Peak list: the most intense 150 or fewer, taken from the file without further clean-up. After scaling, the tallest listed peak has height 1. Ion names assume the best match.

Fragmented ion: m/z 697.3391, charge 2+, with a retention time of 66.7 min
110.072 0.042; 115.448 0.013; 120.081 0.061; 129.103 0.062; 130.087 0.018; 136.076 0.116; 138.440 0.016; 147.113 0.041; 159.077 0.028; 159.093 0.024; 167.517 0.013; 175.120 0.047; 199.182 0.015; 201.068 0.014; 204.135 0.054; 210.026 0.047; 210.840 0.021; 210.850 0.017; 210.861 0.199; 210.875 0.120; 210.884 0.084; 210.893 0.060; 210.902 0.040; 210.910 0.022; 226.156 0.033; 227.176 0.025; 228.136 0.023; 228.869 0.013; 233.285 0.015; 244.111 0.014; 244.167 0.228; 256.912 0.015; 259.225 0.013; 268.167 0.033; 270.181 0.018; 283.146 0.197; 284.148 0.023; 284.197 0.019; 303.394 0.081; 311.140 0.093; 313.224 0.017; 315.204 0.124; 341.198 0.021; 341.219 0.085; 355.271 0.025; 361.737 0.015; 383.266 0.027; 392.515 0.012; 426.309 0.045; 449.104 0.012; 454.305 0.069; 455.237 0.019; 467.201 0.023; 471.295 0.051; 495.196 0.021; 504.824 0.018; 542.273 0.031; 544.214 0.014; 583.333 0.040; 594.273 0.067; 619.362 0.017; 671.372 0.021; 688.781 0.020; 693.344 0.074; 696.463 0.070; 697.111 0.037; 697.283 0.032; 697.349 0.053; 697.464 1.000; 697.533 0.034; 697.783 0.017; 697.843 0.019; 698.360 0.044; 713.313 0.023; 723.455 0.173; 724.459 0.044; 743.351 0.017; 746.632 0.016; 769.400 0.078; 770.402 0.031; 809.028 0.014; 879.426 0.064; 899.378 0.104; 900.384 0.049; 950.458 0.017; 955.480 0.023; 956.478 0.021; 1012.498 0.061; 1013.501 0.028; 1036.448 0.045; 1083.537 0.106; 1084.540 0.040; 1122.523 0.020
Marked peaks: 147.113 y1 +K; 204.135 y2 +G; 341.198 y3 +H; 455.237 y4 +N; 583.333 y5 +K; 769.400 y7 +AD; 955.480 y8 +W; 1012.498 y9 +G; 1083.537 y10 +A; 542.273 y10^2; 311.140 b2 +YF; 129.103 y1-H2O; 130.087 y1-NH3; 1036.448 b9-NH3; 283.146 a2; 110.072 imm H; 120.081 imm F; 136.076 imm Y; 159.093 imm W; 284.148 a2+i; 770.402 y7+i; 956.478 y8+i; 1013.501 y9+i; 1084.540 y10+i
Match: YFAGWADKNHGK
How sure: firm, 99%
Mods: none | Chemical formula: C65H88N18O17 | Bond coverage: 9 of 11 | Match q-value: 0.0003 | Order not fixed by the main ion series: Y1-F2, A6-D7

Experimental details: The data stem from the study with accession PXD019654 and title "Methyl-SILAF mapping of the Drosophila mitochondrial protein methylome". Source species: Drosophila melanogaster. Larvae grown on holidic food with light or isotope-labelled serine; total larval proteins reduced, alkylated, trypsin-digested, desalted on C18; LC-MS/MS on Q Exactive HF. Proteolysis: trypsin. Fragmented using HCD.